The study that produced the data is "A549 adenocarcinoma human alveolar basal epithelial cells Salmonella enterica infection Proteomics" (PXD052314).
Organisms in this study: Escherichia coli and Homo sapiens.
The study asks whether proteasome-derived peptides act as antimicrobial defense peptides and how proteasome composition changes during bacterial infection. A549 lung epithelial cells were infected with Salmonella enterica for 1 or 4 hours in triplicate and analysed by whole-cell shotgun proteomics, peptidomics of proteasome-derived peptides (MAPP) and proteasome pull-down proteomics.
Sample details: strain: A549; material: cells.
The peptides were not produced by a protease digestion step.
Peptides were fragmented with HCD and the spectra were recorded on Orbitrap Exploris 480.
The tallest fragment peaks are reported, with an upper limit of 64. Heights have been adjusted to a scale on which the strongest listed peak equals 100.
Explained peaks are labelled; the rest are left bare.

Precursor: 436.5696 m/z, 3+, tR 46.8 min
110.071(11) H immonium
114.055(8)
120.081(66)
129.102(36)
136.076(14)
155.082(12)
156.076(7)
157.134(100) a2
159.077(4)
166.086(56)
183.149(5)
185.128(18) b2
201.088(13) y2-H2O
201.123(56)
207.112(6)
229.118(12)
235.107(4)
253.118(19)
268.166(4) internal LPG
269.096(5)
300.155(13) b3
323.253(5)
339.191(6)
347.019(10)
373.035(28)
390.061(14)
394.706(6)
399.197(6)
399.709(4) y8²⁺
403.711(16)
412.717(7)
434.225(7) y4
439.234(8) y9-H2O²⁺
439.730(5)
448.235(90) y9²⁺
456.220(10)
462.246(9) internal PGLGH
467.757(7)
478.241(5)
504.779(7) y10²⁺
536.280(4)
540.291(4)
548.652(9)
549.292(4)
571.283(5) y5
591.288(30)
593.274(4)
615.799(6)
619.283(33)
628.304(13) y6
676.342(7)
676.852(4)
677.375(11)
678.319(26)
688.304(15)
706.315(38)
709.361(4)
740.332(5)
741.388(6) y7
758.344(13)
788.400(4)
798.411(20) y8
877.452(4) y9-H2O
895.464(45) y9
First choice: AIDLPGLGHSKEA
Probability: 99%
Modifications: none
Chemical formula: C57H94N16O19
Monoisotopic mass: 1306.6881 Da
Mass error: -0.9 ppm
Explained intensity: 37%
Backbone bonds with an ion: 8 of 12
Source protein: Putative protein-lysine deacylase ABHD14B (ABHD14B, Q96IU4)
Measured neutral mass: 1306.687 Da
Order taken from the database: A1-I2, S10-A13